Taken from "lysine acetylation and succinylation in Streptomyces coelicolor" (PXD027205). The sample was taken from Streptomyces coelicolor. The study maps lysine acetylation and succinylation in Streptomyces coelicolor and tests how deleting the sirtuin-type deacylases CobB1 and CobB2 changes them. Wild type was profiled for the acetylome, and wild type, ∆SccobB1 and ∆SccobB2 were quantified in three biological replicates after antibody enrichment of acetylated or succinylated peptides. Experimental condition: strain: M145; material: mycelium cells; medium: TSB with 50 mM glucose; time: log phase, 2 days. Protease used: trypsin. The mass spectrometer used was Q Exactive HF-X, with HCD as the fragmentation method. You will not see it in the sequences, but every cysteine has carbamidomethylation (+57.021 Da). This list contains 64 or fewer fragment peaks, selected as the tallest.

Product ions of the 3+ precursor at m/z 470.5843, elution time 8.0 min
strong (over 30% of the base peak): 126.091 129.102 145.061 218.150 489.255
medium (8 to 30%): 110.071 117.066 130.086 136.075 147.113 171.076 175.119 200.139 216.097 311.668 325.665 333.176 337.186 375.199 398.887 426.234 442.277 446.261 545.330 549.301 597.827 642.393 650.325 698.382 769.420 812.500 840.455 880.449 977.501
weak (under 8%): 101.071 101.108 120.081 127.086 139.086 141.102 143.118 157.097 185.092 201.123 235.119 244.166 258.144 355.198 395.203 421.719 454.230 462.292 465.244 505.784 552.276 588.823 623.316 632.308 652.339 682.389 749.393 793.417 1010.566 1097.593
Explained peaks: y1 147.113; y2 218.150; y3 333.176; y4 446.261; y5 545.330; y6 682.389; y7 769.420; y8 840.455; y9 1010.566; y9 2+ 505.784; y10 1097.593; y10 2+ 549.301; y11 2+ 597.827; y11 3+ 398.887; b2 145.061; b3 216.097; y1-H2O 129.102; y1-NH3 130.086; y2-H2O 200.139; y2-NH3 201.123; y11-H2O 2+ 588.823; b6-H2O 552.276; b7-H2O 623.316; a2 117.066; PS-CO internal 157.097; PS internal 185.092; SK(ac) internal 258.144; PSK(ac)-H2O internal 337.186; PSK(ac) internal 355.198; ASHV internal 395.203; APSK(ac) internal 426.234; HVLD internal 465.244; PSK(ac)ASH internal 650.325; Imm-K 101.108; Imm-H 110.071; Imm-K(ac)-NH3 126.091; Imm-K(ac) 143.118
Assignment: SGAPSK(ac)ASHVLDAK - 0.99
Modified residues: acetylation on K6
Formula: C60H100N18O21
Share of listed intensity explained: 72%
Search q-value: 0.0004
Source protein: Serine hydroxymethyltransferase (glyA, Q9KZA9)
Taxon: Streptomyces coelicolor